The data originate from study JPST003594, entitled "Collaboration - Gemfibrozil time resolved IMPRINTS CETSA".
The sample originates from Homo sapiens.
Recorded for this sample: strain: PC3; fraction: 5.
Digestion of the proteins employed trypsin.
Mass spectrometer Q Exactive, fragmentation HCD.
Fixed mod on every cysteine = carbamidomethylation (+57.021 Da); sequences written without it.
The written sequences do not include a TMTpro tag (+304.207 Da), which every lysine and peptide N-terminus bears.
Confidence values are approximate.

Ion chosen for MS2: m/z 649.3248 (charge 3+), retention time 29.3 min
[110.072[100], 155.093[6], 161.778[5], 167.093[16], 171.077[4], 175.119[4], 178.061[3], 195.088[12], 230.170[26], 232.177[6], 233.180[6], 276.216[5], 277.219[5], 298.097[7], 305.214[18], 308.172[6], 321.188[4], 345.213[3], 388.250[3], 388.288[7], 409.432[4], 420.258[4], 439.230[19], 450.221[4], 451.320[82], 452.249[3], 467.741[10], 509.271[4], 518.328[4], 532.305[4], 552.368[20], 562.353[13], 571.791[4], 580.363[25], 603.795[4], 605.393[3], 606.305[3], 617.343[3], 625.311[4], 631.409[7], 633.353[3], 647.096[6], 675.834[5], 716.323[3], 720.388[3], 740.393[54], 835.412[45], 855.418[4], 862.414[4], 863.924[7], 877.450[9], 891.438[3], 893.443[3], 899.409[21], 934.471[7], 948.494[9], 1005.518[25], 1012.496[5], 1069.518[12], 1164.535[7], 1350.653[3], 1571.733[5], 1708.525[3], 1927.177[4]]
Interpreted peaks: 451.320 -> y1 +K, 580.363 -> y2 +E, 740.393 -> y3 +C, 877.450 -> y4 +H, 439.230 -> y4(2+), 934.471 -> y5 +G, 467.741 -> y5(2+), 625.311 -> y8(2+) +SDL, 1350.653 -> y9 +T, 675.834 -> y9(2+), 452.249 -> b1 +M[Oxidation], 509.271 -> b2 +G, 899.409 -> b6, 1012.496 -> b7 +L, 1069.518 -> b8 +G, 603.795 -> b9(2+) +H, 562.353 -> y2-18, 532.305 -> b3-64, 633.353 -> b4-64, 720.388 -> b5-64, 835.412 -> b6-64, 948.494 -> b7-64, 1005.518 -> b8-64, 167.093 -> internal GH-28, 195.088 -> internal GH, 298.097 -> internal HC, 308.172 -> internal LGH, 110.072 -> imm H, 305.214 -> tag ion
Best hit: M[Oxidation]GSTSDLGHCEK
Certainty: 0.99
PTMs: oxidation on M1; Calculated monoisotopic mass: 1944.9530 Da; Intensity explained: 73%; Cleavages seen: 10 of 11; Species: Homo sapiens; Observed mass: 1944.953 Da; Specificity: one end was not made by the enzyme